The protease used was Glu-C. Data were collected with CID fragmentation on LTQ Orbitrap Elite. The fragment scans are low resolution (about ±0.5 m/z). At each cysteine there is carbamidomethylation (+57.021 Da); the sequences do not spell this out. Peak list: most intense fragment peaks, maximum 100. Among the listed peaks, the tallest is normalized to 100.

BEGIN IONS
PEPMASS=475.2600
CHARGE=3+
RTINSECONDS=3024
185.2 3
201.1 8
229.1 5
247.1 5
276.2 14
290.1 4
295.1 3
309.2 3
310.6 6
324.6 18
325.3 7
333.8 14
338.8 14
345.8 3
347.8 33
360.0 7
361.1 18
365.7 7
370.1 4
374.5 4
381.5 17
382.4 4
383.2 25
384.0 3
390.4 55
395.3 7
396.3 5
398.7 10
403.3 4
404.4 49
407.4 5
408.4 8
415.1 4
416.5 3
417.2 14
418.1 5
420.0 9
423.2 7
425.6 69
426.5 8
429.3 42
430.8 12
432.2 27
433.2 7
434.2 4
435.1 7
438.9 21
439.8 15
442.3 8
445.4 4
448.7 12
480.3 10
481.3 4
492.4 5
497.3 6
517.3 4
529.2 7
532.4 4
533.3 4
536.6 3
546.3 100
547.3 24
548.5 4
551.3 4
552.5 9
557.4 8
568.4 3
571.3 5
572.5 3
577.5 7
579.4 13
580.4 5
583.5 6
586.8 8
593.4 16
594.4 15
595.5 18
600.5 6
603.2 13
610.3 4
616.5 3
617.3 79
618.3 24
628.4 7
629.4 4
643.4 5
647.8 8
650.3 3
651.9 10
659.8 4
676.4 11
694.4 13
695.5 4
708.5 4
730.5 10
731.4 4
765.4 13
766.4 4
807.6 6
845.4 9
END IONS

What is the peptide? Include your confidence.
HKTLVDIANARGE - 99%

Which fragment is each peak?
m/z 361.1: y3+
m/z 432.2: y4+
m/z 546.3: y5+
m/z 617.3: y6+
m/z 730.5: y7+
m/z 365.7: y7++
m/z 845.4: y8+
m/z 480.3: b4+
m/z 579.4: b5+
m/z 694.4: b6+
m/z 347.8: b6++
m/z 404.4: b7++
m/z 338.8: b6-H2O++
m/z 430.8: b8-H2O++
m/z 433.2: y4+ 13C
m/z 481.3: b4+ 13C
m/z 547.3: y5+ 13C
m/z 580.4: b5+ 13C
m/z 618.3: y6+ 13C
m/z 695.5: b6+ 13C
m/z 731.4: y7+ 13C

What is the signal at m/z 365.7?
Peak at m/z 365.7, assigned y7++: the last 7 residues (IANARGE), charge 2+.

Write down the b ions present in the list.
b4, b5, b6 and b7.

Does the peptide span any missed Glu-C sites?
Missed cleavages: none.